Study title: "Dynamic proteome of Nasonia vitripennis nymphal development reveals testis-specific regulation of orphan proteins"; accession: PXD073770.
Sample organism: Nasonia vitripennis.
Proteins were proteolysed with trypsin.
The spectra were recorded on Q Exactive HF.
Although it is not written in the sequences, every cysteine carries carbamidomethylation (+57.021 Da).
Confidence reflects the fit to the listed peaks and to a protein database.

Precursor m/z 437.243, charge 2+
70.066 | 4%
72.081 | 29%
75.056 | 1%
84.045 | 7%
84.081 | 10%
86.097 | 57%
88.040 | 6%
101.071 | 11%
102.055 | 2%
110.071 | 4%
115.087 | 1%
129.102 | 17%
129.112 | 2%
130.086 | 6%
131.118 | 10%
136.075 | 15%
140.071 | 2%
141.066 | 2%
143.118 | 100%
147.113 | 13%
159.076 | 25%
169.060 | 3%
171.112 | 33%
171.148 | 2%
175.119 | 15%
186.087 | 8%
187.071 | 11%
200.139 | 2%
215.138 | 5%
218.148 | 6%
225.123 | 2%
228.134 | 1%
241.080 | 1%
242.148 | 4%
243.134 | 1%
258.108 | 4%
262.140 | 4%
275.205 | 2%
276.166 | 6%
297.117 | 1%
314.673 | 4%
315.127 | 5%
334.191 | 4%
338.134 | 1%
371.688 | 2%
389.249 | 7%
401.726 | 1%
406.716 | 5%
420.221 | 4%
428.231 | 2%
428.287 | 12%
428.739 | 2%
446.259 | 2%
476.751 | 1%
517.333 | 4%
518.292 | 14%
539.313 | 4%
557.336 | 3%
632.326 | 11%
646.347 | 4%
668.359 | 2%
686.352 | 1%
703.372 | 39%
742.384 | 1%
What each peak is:
175.119 y1
276.166 y2
389.249 y3
518.292 y4
646.347 y5
703.372 y6
401.726 y7^2
171.112 b2
228.134 b3
314.673 y5-H2O^2
143.118 a2
200.139 a3
186.087 int(GQ)
215.138 int(IT)
225.123 int(EI-H2O)
243.134 int(EI)
258.108 int(QE)
297.117 int(GQE-H2O)
315.127 int(GQE)
72.081 imm. V
84.045 imm. E-H2O
86.097 imm. L/I
101.071 imm. Q
102.055 imm. E
129.112 imm. R
Interpretation: AVGQEITR (prob. 99%)
Chemical formula: C36H64N12O13
Theoretical neutral mass: 872.4716 Da
Bond coverage: 7 of 7
Protein: Protein phosphatase PP2A regulatory subunit A (100117468, A0A7M7T7M8)
Order not fixed by the main ion series: none